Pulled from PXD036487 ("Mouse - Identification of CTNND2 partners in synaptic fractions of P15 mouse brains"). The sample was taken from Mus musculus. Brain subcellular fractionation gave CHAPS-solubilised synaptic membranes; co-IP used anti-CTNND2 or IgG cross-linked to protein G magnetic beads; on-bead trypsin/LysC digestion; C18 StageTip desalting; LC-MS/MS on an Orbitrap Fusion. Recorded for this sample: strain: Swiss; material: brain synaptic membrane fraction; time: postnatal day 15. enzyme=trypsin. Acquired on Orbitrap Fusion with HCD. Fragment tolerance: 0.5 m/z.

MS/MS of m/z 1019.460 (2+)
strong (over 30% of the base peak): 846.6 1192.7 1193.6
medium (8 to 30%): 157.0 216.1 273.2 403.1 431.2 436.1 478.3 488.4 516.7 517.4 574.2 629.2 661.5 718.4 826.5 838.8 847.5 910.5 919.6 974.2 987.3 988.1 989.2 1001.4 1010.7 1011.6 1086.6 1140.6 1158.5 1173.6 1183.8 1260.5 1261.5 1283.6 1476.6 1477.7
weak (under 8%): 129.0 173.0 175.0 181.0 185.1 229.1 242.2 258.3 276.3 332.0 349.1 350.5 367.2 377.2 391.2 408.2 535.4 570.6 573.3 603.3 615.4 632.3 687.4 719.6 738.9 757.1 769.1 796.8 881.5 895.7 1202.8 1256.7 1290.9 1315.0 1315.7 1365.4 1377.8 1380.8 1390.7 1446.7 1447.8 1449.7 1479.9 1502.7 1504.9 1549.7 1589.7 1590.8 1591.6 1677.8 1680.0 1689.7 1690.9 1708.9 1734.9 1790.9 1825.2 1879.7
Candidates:
1) M[+15.9949]TTVLSESSGPSNASHSSSR - 0.99
PTMs: oxidation on M1
Matched intensity: 18%
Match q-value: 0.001
Protein: Phospholipid transfer protein C2CD2L (C2cd2l, Q80X80)
Protein positions: 478-497
Measured neutral mass: 2036.905 Da
Residues whose order the peaks leave open: M1-V4, S6-E7, G10-S15, S18-R20
Ions assigned: 349.1: y(3); 431.2: b(4)-H2O; 436.1: y(4); 573.3: y(5); 632.3: b(6)-NH3; 738.9: y(15)++; 1010.7: precursor-H2O++; 1086.6: y(11); 1173.6: y(12); 1260.5: y(13); 1261.5: y(13) M+1; 1476.6: y(15); 1477.7: y(15) M+1; 1589.7: y(16); 1590.8: y(16) M+1; 1689.7: b(17)